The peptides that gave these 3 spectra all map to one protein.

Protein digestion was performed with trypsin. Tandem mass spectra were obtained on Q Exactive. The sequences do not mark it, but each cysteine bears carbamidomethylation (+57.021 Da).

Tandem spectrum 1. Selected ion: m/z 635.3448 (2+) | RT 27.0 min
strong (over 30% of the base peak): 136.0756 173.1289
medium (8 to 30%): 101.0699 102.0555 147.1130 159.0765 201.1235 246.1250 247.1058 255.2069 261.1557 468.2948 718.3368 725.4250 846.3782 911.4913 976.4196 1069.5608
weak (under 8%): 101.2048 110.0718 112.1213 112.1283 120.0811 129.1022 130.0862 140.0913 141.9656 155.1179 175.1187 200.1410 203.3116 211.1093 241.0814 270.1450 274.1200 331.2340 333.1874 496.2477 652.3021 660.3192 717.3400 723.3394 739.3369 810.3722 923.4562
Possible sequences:
1. TVSAGEGTVHALK (0.99)
Peak annotations:
m/z 147.1130: y1
m/z 331.2340: y3
m/z 468.2948: y4
m/z 725.4250: y7
m/z 911.4913: y9
m/z 1069.5608: y11
m/z 201.1235: b2
m/z 129.1022: y1-18
m/z 130.0862: y1-17
m/z 270.1450: b3-18
m/z 173.1289: a2
m/z 159.0765: int(SA)
m/z 102.0555: Imm-E
m/z 110.0718: Imm-H

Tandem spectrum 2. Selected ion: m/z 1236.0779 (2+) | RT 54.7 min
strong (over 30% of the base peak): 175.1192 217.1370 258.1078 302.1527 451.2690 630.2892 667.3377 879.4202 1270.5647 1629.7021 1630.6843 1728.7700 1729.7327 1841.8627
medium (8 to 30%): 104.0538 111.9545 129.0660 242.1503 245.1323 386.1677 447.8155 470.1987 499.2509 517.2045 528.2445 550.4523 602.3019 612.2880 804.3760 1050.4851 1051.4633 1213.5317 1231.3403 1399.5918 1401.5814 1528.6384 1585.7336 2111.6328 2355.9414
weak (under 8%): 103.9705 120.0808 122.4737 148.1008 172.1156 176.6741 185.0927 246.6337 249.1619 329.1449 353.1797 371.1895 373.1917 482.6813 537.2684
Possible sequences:
1. MIGAEGAIVTEEGYGNPDTDYIR (0.99)
Peak annotations:
m/z 175.1192: y1
m/z 451.2690: y3
m/z 667.3377: y5
m/z 879.4202: y7
m/z 1050.4851: y9
m/z 1213.5317: y10
m/z 1270.5647: y11
m/z 1399.5918: y12
m/z 1528.6384: y13
m/z 1629.7021: y14
m/z 1728.7700: y15
m/z 1841.8627: y16
m/z 245.1323: b2
m/z 302.1527: b3
m/z 373.1917: b4
m/z 630.2892: b7
m/z 612.2880: b7-18
m/z 217.1370: a2
m/z 129.0660: int(GA)
m/z 242.1503: int(IGA)
m/z 258.1078: int(GAE)
m/z 329.1449: int(AEGA)
m/z 371.1895: int(IGAE)
m/z 104.0538: Imm-M

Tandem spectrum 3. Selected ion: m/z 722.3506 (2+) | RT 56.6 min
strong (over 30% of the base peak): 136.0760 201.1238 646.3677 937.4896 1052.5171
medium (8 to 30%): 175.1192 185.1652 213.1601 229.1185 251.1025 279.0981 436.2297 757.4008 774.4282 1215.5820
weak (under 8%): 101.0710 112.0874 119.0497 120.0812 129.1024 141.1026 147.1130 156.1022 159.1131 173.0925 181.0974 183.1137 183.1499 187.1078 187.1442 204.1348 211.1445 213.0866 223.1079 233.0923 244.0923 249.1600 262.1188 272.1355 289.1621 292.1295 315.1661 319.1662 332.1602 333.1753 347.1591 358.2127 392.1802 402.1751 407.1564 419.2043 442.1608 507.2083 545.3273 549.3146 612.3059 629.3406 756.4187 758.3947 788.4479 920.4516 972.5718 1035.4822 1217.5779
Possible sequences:
1. DIYDYQPIFNR (0.99)
Peak annotations:
m/z 175.1192: y1
m/z 289.1621: y2
m/z 436.2297: y3
m/z 549.3146: y4
m/z 646.3677: y5
m/z 774.4282: y6
m/z 937.4896: y7
m/z 1052.5171: y8
m/z 1215.5820: y9
m/z 229.1185: b2
m/z 392.1802: b3
m/z 507.2083: b4
m/z 272.1355: y2-17
m/z 419.2043: y3-17
m/z 629.3406: y5-17
m/z 757.4008: y6-17
m/z 1035.4822: y8-17
m/z 201.1238: a2
m/z 183.1499: int(PI-28)
m/z 211.1445: int(PI)
m/z 251.1025: int(YD-28)
m/z 262.1188: int(FN)
m/z 279.0981: int(YD)
m/z 292.1295: int(YQ)
m/z 358.2127: int(PIF)
m/z 407.1564: int(DYQ)
m/z 442.1608: int(YDY)
m/z 101.0710: Imm-Q
m/z 112.0874: Imm-R-17
m/z 120.0812: Imm-F
m/z 136.0760: Imm-Y

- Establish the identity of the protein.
  Glycine reductase complex proprotein (TPE_0063, S6A2E9, Treponema pedis).

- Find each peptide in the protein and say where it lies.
  TVSAGEGTVHALK (85-97), DIYDYQPIFNR (180-190), MIGAEGAIVTEEGYGNPDTDYIR (306-328).

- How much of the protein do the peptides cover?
  They account for 47 of the protein's 441 residues (11%).